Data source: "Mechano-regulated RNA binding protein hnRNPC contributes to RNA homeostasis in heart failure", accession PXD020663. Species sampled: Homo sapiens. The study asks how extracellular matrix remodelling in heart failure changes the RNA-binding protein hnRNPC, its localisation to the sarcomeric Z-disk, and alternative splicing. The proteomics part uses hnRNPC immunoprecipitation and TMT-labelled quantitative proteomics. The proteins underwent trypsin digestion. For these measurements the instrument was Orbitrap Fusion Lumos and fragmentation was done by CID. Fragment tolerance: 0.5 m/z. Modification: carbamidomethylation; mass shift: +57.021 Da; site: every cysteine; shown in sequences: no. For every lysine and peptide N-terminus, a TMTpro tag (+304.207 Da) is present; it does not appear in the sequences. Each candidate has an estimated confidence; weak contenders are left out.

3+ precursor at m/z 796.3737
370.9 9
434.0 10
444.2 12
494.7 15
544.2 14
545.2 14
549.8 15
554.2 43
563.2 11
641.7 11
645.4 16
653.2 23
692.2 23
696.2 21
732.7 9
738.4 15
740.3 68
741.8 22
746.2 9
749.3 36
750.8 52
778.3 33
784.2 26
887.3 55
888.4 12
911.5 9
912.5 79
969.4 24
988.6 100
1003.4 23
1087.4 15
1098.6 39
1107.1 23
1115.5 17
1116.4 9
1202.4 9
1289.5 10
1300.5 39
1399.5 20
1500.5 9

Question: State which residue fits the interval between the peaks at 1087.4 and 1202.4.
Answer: The separation is 115.0, consistent with aspartate (D) at residue mass 115.0.

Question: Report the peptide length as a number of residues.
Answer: It contains 18 residues.

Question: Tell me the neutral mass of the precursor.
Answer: 2386.099 Da. Working: subtract the proton mass 1.00728 from the m/z, then multiply by 3.

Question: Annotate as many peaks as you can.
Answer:
434.0,b1
444.2,y7²⁺
494.7,y8²⁺
544.2,y9²⁺
549.8,b7²⁺
554.2,y4
563.2,b2
641.7,b9-H2O²⁺
645.4,y11²⁺
653.2,y5
692.2,b3
738.4,y13²⁺
740.3,y6
741.8,b11-H2O²⁺
749.3,b4
750.8,b11²⁺
887.3,y7
888.4,y7+i
912.5,y16²⁺ or b5
969.4,b6
988.6,y8
1087.4,y9
1107.1,b17²⁺
1202.4,y10
1289.5,y11
1300.5,b9
1399.5,b10
1500.5,b11

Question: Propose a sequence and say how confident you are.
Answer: EEEGYGESDVTFSVNQHR
How sure: very high, 99%

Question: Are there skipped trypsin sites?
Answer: The peptide contains none.